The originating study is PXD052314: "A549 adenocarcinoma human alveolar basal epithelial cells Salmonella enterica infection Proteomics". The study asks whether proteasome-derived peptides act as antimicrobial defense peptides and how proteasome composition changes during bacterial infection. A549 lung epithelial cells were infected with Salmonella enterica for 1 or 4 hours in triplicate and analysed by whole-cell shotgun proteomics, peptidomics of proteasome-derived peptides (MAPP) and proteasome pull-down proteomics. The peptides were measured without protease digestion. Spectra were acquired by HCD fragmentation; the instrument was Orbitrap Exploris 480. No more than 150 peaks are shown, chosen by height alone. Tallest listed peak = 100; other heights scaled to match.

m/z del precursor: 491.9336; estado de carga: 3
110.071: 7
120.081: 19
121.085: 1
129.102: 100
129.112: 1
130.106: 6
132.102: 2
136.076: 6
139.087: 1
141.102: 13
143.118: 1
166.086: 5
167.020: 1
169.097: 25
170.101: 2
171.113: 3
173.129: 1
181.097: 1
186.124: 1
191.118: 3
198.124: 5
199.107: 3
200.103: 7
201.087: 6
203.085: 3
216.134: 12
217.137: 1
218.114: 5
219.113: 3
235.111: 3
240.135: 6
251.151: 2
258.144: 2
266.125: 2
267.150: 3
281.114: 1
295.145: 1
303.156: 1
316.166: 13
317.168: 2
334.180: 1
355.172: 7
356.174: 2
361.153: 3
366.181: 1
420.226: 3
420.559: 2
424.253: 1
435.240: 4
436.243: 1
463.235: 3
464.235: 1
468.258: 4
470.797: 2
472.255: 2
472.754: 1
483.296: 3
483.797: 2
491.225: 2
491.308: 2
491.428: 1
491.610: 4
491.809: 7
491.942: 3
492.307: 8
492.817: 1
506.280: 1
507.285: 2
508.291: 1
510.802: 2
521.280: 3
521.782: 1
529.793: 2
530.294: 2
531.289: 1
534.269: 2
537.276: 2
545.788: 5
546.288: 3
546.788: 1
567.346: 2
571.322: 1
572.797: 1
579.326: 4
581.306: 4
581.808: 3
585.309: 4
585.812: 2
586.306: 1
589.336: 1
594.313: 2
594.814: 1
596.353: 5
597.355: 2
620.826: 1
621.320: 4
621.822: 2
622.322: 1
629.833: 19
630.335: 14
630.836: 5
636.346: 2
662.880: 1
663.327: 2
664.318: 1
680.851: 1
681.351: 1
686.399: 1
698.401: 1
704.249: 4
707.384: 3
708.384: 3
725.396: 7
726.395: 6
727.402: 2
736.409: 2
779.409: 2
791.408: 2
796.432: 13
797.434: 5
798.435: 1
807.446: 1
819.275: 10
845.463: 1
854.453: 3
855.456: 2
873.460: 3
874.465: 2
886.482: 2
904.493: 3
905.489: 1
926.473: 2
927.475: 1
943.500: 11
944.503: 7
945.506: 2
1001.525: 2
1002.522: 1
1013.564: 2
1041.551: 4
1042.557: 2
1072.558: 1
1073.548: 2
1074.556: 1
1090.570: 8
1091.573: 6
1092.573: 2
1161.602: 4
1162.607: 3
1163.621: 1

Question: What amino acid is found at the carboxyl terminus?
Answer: A = alanine.

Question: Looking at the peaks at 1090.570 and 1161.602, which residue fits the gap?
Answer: The two peaks differ by 71.032; this matches alanine (A), residue mass 71.037.

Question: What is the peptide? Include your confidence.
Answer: SKPAFFAEKLHQA (0.98)

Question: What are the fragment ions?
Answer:
- y11(2+), 629.833
- F immonium, 120.081
- y11(2+)+i, 630.335
- internal PAF, 316.166
- y7, 796.432
- b2, 216.134
- y8, 943.500
- y9, 1090.570
- y8+i, 944.503
- H immonium, 110.071
- y3, 355.172
- y2-H2O, 200.103
- y6, 725.396
- y2-NH3, 201.087
- y6+i, 726.395
- y9+i, 1091.573
- y9(2+), 545.788
- y7+i, 797.434
- y2, 218.114
- y11(2+)+2i, 630.836
- b2-H2O, 198.124
- y5, 596.353
- y10(2+), 581.306
- y5-NH3, 579.326
- y10, 1161.602
- y11-NH3(2+), 621.320
- y4, 468.258
- internal PAFF, 463.235
- y6-H2O, 707.384
- y9(2+)+i, 546.288
- y11(3+), 420.226
- y6-H2O+i, 708.384
- y10+i, 1162.607
- y10(2+)+i, 581.808
- b2-NH3, 199.107
- y8(2+), 472.255
- y11-NH3(2+)+i, 621.822
- y7-NH3, 779.409
- y8+2i, 945.506
- internal PAF+i, 317.168
- internal PAFFA, 534.269
- y9-NH3, 1073.548
- y9-NH3(2+), 537.276
- y11(3+)+i, 420.559
- y8-NH3, 926.473
- y6+2i, 727.402
- y9+2i, 1092.573
- y5+i, 597.355
- y3+i, 356.174
- internal AFF, 366.181
- b2+i, 217.137
- b5, 531.289
- y9-H2O, 1072.558
- internal EKLH, 508.291
- y9(2+)+2i, 546.788
- internal PAFF+i, 464.235
- y8(2+)+i, 472.754
- y11-NH3(2+)+2i, 622.322
- y7+2i, 798.435
- y11-H2O(2+), 620.826
- y9-NH3+i, 1074.556
- y8-NH3+i, 927.475
- y10-NH3(2+), 572.797
- F immonium+i, 121.085